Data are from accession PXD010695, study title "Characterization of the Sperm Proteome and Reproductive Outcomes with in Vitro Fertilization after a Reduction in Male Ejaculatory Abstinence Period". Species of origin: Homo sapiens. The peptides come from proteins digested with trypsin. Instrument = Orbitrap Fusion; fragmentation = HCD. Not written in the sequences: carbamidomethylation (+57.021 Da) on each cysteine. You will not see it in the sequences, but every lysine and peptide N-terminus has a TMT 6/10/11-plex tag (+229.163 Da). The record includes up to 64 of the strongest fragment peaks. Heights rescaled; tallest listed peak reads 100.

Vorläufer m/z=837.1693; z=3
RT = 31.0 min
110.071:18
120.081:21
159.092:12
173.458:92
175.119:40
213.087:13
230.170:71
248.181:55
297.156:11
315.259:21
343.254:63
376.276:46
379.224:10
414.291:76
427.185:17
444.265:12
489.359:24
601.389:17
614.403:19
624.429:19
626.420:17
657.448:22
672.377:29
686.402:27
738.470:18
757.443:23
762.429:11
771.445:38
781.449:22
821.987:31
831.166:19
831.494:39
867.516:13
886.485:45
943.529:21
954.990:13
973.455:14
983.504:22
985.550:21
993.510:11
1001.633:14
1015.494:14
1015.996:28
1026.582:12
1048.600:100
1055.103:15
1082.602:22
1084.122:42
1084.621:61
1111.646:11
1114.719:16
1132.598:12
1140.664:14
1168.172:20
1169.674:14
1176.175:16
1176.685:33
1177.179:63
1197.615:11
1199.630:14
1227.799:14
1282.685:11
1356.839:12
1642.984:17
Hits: {"LAPLNEGGTAELLNKEILR": 0.90}
Modified residues: only the fixed ones
Elemental formula: C106[13C]8H195N27[15N]2O33
Calculated mass: 2508.4681 Da
Intensity explained: 46%
Source protein: Leucine zipper transcription factor-like protein 1 (LZTFL1, Q9NQ48)
Protein's organism: Homo sapiens
Annotation:
110.071:18 ?
120.081:21 ?
159.092:12 ?
173.458:92 ?
175.119:40 y1
213.087:13 ?
230.170:71 whole tag
248.181:55 ?
297.156:11 ?
315.259:21 a1
343.254:63 b1
376.276:46 ?
379.224:10 ?
414.291:76 b2
427.185:17 ?
444.265:12 ?
489.359:24 ?
601.389:17 ?
614.403:19 y8^2
624.429:19 b4
626.420:17 ?
657.448:22 ?
672.377:29 ?
686.402:27 ?
738.470:18 b5
757.443:23 ?
762.429:11 ?
771.445:38 ?
781.449:22 ?
821.987:31 y13^2
831.166:19 precursor-H2O^3
831.494:39 precursor-NH3^3
867.516:13 b6
886.485:45 ?
943.529:21 y15^2
954.990:13 ?
973.455:14 ?
983.504:22 ?
985.550:21 ?
993.510:11 ?
1001.633:14 y6
1015.494:14 ?
1015.996:28 ?
1026.582:12 ?
1048.600:100 y17^2
1055.103:15 b16^2
1082.602:22 b9
1084.122:42 y18^2
1084.621:61 y18^2 M+1
1111.646:11 b17^2
1114.719:16 y7
1132.598:12 ?
1140.664:14 ?
1168.172:20 ?
1169.674:14 ?
1176.175:16 ?
1176.685:33 ?
1177.179:63 ?
1197.615:11 ?
1199.630:14 ?
1227.799:14 y8
1282.685:11 b11
1356.839:12 y9
1642.984:17 y13